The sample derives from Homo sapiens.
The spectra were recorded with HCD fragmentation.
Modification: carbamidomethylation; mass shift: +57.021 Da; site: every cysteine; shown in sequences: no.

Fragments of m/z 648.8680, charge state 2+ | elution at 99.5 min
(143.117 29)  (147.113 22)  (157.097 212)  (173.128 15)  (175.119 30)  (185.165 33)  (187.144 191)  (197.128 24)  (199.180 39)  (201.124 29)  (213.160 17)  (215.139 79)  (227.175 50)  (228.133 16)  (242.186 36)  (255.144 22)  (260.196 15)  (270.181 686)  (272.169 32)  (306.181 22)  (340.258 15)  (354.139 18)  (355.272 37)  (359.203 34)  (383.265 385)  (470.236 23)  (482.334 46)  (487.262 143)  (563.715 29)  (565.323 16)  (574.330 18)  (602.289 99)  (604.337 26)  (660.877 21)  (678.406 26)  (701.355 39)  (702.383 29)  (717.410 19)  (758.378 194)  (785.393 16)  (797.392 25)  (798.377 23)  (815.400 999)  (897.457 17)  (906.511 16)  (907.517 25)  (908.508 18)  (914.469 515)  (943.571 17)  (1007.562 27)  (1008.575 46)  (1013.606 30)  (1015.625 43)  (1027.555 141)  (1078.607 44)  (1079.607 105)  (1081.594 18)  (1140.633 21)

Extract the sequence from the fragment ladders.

The precursor has m/z 648.8680 and charge 2+, which gives a neutral mass of 1295.721 Da.

y series, read from the C-terminus, starting from water plus a proton (19.018):
y1 175.119: +156.101 = R
y2 272.169: +97.050 = P
y3 359.203: +87.034 = S
y4 487.262: +128.059 = Q
y5 602.289: +115.027 = D
y6 701.355: +99.066 = V
y7 758.378: +57.023 = G
y8 815.400: +57.022 = G
y9 914.469: +99.069 = V
y10 1027.555: +113.086 = L/I
y11 1140.633: +113.078 = L/I
Mass difference, last y ion to MH+: 156.10 = perhaps R, or G + V (order unknown)

b ions read from the N-terminal end; the starting point is a proton (1.007):
b ion 157.097: +156.090 = perhaps R, or G + V (order unknown)
b ion 270.181: +113.084 = L/I
b ion 383.265: +113.084 = L/I
b ion 482.334: +99.069 = V

Result: (156.090 Da)LLVGGVDQSPR, incomplete where a mass is shown. Read L as L or I.

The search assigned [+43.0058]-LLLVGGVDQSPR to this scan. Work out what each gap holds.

Gap 156.090 -> [+43.0058]-L (156.090)
Whole peptide: calculated 1295.720 Da, measured 1295.721.

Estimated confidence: 99%
Interpreted peaks: 157.097: b1, 175.119: y1, 185.165: int. LV-CO, 199.180: int. LL-CO, 213.160: int. LV, 227.175: int. LL, 242.186: a2, 255.144: y2-NH3, 270.181: b2, 272.169: y2, 355.272: a3, 359.203: y3, 383.265: b3, 470.236: y4-NH3, 482.334: b4, 487.262: y4, 602.289: y5, 701.355: y6, 758.378: y7, 797.392: y8-H2O, 798.377: y8-NH3, 815.400: y8, 914.469: y9, 1027.555: y10, 1140.633: y11